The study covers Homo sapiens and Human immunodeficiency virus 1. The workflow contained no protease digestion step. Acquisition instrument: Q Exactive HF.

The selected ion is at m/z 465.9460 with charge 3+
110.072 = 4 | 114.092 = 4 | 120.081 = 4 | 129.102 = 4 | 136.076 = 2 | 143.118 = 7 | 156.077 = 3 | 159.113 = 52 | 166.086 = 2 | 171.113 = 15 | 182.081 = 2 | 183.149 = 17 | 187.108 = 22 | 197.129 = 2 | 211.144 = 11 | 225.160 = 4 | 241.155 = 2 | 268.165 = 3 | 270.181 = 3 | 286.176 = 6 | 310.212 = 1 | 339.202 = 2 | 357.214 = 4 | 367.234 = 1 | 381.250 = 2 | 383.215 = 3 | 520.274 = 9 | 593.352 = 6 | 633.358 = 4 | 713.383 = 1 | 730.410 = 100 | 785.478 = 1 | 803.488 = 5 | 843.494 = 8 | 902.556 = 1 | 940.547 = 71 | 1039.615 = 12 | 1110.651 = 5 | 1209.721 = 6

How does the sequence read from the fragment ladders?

The neutral mass of the precursor (m/z 465.9460, 3+) is 1394.816 Da.

Reading from the C-terminal end, the y series starts at water plus a proton (19.018):
y1 156.077: +137.059 = H
y3 383.215: +227.138 = a gap that may be A + R, or L/I + N, or Q + V (this step gives no order)
y4 520.274: +137.059 = H
y5 633.358: +113.084 = L/I
y6 730.410: +97.052 = P
y7 843.494: +113.084 = L/I
y8 940.547: +97.053 = P
y9 1039.615: +99.068 = V
y10 1110.651: +71.036 = A
y11 1209.721: +99.070 = V
Delta mass, final y ion to intact peptide (MH+): 186.10 = a gap that may be S + V (this step gives no order)

b series, read from the N-terminus, beginning at a proton (1.007):
b2 187.108: +186.101 = a gap that may be S + V (this step gives no order)
b3 286.176: +99.068 = V
b4 357.214: +71.038 = A

Reading, N- to C-terminus: (186.101 Da)VAVPLPLH(227.138 Da)H (unresolved stretches are given as masses). Mass does not tell L from I, so L stands for either.

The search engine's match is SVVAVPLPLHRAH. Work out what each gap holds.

SV accounts for the 186.101 gap (calc. 186.100).
RA accounts for the 227.138 gap (calc. 227.138).
Peptide mass: 1394.815 Da (calculated).

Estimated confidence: 99%
Assignments:
730.410: y6
940.547: y8
159.113: a2
187.108: b2
183.149: int(PL-CO)
171.113: int(VA)
1039.615: y9
211.144: int(PL)
520.274: y4
843.494: y7
143.118: int(VA-CO)
1209.721: y11
286.176: b3
1110.651: y10
633.358: y5
110.072: H immonium
357.214: b4
268.165: b3-H2O
156.077: y1
270.181: int(VVA)
383.215: y3
197.129: int(VP)
339.202: b4-H2O
381.250: int(AVPL)
310.212: int(VPL)
713.383: y6-NH3
367.234: int(VAVP)